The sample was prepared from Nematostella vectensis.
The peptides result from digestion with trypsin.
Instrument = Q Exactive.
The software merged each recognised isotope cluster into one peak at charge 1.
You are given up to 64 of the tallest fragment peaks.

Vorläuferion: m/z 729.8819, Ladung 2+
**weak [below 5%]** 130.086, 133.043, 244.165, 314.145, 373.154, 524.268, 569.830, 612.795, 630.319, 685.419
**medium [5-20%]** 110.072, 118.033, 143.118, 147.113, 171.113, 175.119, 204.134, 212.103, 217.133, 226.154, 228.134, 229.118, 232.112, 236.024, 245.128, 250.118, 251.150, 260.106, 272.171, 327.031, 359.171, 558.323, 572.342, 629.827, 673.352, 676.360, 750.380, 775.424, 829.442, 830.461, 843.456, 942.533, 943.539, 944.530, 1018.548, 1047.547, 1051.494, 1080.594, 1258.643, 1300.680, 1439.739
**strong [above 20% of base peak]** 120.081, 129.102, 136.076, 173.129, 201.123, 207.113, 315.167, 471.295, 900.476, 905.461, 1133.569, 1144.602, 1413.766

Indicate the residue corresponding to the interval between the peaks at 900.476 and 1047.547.
The residue matching the gap of 147.071 is phenylalanine (F), residue mass 147.068.

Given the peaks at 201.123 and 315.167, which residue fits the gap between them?
A gap of 114.044 fits asparagine (N), residue mass 114.043.

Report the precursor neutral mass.
The calculation (m/z − 1.00728) × 2 returns 1457.749 Da.

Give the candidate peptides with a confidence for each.
SINPFGLGDSPGLGK
Est. probability: 99%

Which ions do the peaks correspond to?
- 120.081: immonium F
- 129.102: y1-H2O
- 130.086: y1-NH3
- 143.118: internal GL-CO
- 147.113: y1
- 171.113: internal GL
- 173.129: a2
- 201.123: b2
- 204.134: y2
- 212.103: internal NP
- 217.133: internal PF-CO
- 228.134: internal IN
- 245.128: internal PF
- 315.167: b3
- 359.171: internal NPF
- 471.295: y5
- 558.323: y6
- 629.827: y13 2+
- 673.352: y7
- 843.456: y9
- 900.476: y10
- 1047.547: y11
- 1144.602: y12
- 1258.643: y13

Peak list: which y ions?
y1, y2, y5, y6, y7, y9, y10, y11, y12 and y13.

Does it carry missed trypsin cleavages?
Zero.

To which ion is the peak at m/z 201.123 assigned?
Ion b2 is the peak at m/z 201.123: the first 2 residues (SI), charge 1+.